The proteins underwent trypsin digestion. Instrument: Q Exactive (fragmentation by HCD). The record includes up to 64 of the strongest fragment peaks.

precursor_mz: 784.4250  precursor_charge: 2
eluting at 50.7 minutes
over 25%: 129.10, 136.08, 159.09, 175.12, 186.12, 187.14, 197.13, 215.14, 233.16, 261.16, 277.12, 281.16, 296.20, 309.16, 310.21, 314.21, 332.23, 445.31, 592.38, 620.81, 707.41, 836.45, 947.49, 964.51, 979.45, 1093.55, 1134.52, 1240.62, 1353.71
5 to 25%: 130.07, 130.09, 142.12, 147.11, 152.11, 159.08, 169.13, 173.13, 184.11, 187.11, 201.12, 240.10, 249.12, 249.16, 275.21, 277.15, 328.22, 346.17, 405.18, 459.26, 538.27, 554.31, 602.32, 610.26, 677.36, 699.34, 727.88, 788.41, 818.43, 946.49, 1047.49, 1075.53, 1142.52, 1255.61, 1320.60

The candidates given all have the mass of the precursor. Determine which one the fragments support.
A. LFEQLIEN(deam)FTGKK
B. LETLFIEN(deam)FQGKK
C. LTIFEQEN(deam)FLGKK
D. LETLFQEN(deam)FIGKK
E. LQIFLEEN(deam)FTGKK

C: LTIFEQEN(deam)FLGKK. Matching b and y ions: 5 for A, 5 for B, 16 for C, 9 for D and 4 for E.

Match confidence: 0.99
Fragment annotation:
ion	m/z
y1-H2O	129.10
y1-NH3	130.09
y1	147.11
GK internal	186.12
a2	187.14
b2-H2O	197.13
b2	215.14
IF-CO internal	233.16
FE-CO internal	249.12
IF internal	261.16
y2	275.21
FE internal	277.12
b3-H2O	310.21
b3	328.22
y3	332.23
FEQ internal	405.18
y4	445.31
y9-H2O++	538.27
y5	592.38
y10++	620.81
y11++	677.36
y6	707.41
y12++	727.88
y7	836.45
y8-H2O	946.49
y8-NH3	947.49
y8	964.51
y9-H2O	1075.53
y9	1093.55
y10	1240.62
y11	1353.71